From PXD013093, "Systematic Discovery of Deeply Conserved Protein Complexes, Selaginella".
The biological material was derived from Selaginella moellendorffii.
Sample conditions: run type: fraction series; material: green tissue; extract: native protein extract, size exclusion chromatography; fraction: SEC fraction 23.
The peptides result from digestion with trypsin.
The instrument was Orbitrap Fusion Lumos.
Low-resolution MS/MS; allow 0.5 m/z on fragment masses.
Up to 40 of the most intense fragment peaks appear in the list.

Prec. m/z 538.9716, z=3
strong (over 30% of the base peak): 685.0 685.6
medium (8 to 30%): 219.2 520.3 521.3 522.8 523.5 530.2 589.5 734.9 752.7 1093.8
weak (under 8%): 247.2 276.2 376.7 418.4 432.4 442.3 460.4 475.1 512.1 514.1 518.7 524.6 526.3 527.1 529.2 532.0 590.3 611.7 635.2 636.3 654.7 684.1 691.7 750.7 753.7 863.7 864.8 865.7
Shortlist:
1. FVFKPMLYELLSK, probability 99%
Chemical formula: C80H123N15O18S
Calculated mass: 1613.8891 Da
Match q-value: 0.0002
Explained peaks: {"219.2": "a2+", "247.2": "b2+", "432.4": "b7++", "460.4": "y4+", "514.1": "b8++", "522.8": "b4+", "589.5": "y5+", "590.3": "y5+ M+1", "611.7": "y10++", "635.2": "b10++", "685.0": "y11++", "691.7": "b11++", "734.9": "y12++ or b12++", "750.7": "b6+", "752.7": "y6+", "753.7": "y6+ M+1", "863.7": "b7+", "864.8": "b7+ M+1", "865.7": "y7+", "1093.8": "y9+"}